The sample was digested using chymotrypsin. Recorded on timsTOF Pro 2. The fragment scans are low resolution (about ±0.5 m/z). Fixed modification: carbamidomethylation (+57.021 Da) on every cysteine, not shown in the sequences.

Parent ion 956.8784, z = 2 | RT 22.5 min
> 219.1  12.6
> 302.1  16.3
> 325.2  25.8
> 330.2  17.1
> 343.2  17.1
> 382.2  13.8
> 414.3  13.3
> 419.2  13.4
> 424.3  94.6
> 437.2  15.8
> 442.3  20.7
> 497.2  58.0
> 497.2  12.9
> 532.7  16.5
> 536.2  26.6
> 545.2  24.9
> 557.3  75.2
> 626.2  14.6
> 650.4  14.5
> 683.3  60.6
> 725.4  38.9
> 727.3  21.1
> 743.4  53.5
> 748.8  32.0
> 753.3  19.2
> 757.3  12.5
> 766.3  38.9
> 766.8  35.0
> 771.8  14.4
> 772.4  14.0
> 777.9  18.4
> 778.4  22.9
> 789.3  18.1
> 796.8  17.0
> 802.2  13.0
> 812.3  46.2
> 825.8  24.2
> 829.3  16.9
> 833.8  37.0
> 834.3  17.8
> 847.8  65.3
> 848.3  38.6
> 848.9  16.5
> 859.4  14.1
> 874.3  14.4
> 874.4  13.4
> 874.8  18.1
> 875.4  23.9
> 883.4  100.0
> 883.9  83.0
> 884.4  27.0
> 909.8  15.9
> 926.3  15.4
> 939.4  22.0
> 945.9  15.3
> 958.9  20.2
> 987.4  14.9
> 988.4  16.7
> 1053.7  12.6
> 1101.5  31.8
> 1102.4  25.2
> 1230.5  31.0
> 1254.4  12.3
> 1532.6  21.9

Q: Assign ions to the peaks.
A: y2 +AE 219.1; y3 +Y 382.2; y4 +D 497.2; y5 +E 626.2; y6 +G 683.3; y7 +E 812.3; y8 +N 926.3; b4 343.2; b5 +V 442.3; b6 +D 557.3; b8 +GE 743.4; b10 +DE 987.4; b11 +N 1101.5; b12 +E 1230.5; b4-H2O 325.2; b5-H2O 424.3; b8-H2O 725.4; a5 414.3; b11 iso1 1102.4

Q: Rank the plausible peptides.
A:
- AALSVDGEDENEGEDYAE, 0.99

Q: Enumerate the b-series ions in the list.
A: b4, b5, b6, b8, b10, b11 and b12.

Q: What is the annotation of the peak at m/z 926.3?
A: m/z 926.3 corresponds to y8, i.e. the last 8 residues (NEGEDYAE), charge 1+.